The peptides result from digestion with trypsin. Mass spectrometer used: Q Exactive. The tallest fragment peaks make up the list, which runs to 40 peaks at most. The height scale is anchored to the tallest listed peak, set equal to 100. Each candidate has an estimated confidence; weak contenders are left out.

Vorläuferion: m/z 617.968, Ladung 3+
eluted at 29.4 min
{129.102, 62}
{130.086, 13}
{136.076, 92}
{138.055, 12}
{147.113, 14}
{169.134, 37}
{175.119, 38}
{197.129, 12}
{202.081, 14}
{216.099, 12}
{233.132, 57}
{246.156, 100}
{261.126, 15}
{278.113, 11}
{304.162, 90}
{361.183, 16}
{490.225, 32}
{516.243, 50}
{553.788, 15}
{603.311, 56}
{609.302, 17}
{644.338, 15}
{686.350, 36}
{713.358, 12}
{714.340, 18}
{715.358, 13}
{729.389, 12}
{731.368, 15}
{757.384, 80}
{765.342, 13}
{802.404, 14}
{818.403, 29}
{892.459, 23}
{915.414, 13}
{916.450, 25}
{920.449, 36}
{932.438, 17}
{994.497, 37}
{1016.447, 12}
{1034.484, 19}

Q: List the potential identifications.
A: VARETEAYNSQIEDAR, probability 99%

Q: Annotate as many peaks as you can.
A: 175.119 -> y1, 246.156 -> y2, 361.183 -> y3, 490.225 -> y4, 603.311 -> y5, 731.368 -> y6, 818.403 -> y7, 932.438 -> y8, 686.350 -> b6, 757.384 -> b7, 920.449 -> b8, 1034.484 -> b9, 713.358 -> y6-H2O, 714.340 -> y6-NH3, 915.414 -> y8-NH3, 729.389 -> a7, 202.081 -> NS internal, 216.099 -> SQ internal, 278.113 -> YN internal, 136.076 -> Y immonium
Further peaks fit a co-eluting peptide: M[Oxidation]LDAEDM[Oxidation]VNSAKPDER (3+, m/z 618.27): 261.126 -> b2, 304.162 -> y2, 516.243 -> y4, 644.338 -> y5, 802.404 -> y7, 916.450 -> y8